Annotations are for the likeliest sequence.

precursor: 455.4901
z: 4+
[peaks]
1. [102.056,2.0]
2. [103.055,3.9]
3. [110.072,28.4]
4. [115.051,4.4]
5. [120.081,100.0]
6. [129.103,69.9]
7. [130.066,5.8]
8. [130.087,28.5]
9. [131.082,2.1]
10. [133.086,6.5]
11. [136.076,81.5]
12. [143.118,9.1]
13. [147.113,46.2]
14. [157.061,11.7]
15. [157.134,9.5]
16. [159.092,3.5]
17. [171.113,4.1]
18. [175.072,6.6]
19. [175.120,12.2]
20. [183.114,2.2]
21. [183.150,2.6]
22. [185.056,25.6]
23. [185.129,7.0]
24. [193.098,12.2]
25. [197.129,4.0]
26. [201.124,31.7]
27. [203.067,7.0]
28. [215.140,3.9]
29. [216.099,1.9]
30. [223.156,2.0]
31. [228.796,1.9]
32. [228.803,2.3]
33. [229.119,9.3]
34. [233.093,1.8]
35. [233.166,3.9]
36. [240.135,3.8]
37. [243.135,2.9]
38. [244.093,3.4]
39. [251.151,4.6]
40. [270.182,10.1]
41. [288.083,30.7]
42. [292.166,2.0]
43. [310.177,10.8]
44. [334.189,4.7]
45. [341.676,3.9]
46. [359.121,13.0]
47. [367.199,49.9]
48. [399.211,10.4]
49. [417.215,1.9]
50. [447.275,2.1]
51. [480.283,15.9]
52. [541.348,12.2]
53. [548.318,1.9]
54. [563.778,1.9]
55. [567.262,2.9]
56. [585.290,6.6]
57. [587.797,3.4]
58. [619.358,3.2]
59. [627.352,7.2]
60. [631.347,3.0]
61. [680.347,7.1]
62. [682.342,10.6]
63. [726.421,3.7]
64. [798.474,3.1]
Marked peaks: 110.072 -> Imm-H, 120.081 -> Imm-F, 129.103 -> y1-H2O, 130.087 -> y1-NH3, 136.076 -> Imm-Y, 143.118 -> internal-LG-CO, 147.113 -> y1, 171.113 -> internal-LG, 197.129 -> internal-PV, 215.140 -> internal-LT, 223.156 -> internal-HL-CO, 251.151 -> internal-HL, 288.083 -> b2, 292.166 -> y2-H2O, 310.177 -> y2, 334.189 -> internal-PVH, 359.121 -> b3, 367.199 -> y3, 447.275 -> internal-PVHL, 480.283 -> y4, 548.318 -> internal-PVHLT, 587.797 -> b11-H2O 2+, 619.358 -> internal-PVHLTA, 627.352 -> y5
Peptide matches:
1. [+57.0215]-DDASKPVHLTAFLGYK: speculative
2. DD[+57.0215]ASKPVHLTAFLGYK: speculative
3. D[+57.0215]DASKPVHLTAFLGYK: speculative
Same sequence; the site is what is uncertain.
Measured neutral mass: 1817.931 Da

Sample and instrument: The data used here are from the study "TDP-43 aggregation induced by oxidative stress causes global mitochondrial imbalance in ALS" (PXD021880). Organism of origin: Mus musculus. Peptides were generated by digestion with trypsin. Measured on Q Exactive HF. Where isotope peaks gave a fragment's charge, it was converted to its singly charged m/z.